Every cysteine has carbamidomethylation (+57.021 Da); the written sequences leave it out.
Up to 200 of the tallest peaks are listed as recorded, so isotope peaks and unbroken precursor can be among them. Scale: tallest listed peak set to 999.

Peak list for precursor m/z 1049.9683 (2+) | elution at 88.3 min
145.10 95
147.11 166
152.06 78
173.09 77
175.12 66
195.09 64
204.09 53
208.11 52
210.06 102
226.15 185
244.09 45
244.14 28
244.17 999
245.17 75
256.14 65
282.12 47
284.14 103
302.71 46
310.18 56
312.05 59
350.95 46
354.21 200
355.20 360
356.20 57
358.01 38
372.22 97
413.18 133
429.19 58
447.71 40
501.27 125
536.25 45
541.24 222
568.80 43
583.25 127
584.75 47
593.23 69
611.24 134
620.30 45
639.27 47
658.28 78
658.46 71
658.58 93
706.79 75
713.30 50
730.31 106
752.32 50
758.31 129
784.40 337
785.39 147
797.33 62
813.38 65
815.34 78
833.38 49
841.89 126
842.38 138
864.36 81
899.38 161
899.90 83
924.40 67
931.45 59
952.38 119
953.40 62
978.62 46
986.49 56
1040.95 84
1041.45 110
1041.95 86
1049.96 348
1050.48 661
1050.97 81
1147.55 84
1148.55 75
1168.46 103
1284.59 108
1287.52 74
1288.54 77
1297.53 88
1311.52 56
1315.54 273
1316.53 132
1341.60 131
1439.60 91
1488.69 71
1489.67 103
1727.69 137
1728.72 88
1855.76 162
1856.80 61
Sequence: TAEN[+0.9840]GHFGHSEFPWEQPK (high, 95%)
Chemical formula: C95H127N25O30
Calculated monoisotopic mass: 2097.9181 Da
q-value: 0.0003
Source protein: Probable S-adenosylmethionine synthase 1 (sams-1, O17680)
Residues: 361-378
Taxon: Caenorhabditis elegans
Assignments: y1 (147.11); y2 (244.17); y3 (372.22); y4 (501.27); y6 (784.40); y7 (931.45); y9 (1147.55); y10 (1284.59); y11 (1341.60); y12 (1488.69); y13++ (813.38); y14++ (841.89); y15++ (899.38); b2 (173.09); b6 (611.24); b7 (758.31); b8 (815.34); b9 (952.38); b11 (1168.46); b12 (1315.54); b12++ (658.28); b13++ (706.79); b15 (1727.69); b15++ (864.36); b16 (1855.76); y2-H2O (226.15); y3-H2O (354.21); y3-NH3 (355.20); y14-NH3++ (833.38); b6-H2O (593.23); b8-H2O (797.33); b12-H2O (1297.53); a2 (145.10); a6 (583.25); a7 (730.31); parent-H2O++ (1040.95); parent++ (1049.96); internal GH (195.09); internal PW-CO (256.14); internal GHS (282.12); internal PW (284.14); internal PWE (413.18); y2 M+1 (245.17); y3-NH3 M+1 (356.20); y6 M+1 (785.39); y9 M+1 (1148.55)

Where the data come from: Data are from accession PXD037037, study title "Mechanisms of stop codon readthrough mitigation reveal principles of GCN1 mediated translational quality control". The study covers Caenorhabditis elegans and Homo sapiens. Digest: trypsin. MS instrument: Q Exactive HF | fragmentation: HCD.